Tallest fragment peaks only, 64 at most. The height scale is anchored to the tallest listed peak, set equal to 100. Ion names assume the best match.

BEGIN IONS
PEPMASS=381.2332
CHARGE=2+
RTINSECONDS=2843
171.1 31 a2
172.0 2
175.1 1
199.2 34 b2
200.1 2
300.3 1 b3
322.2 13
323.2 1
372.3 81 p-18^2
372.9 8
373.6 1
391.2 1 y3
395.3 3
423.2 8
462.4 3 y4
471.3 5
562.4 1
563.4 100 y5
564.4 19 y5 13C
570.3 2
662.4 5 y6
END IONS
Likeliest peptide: VVTAMLK 0.98
Modified residues: none | Elemental formula: C34H64N8O9S | Calculated mass: 760.4517 Da | Precursor error: +0.2 ppm | Intensity explained: 85% | Cleavages seen: 4 of 6 | Protein: GTP cyclohydrolase 1 type 2 homolog (HNR31_000261, A0A7V9Z3R7) | Protein positions: 216-222 | Precursor neutral mass: 760.452 Da | Residues the ladder does not order: M5-K7

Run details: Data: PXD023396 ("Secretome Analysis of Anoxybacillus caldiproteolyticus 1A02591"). Organism(s): Thermaerobacillus caldiproteolyticus. Proteins were subjected to digestion with trypsin. Instrument: LTQ Orbitrap Elite; fragmentation: CID. The fragment scans are low resolution (about ±0.5 m/z).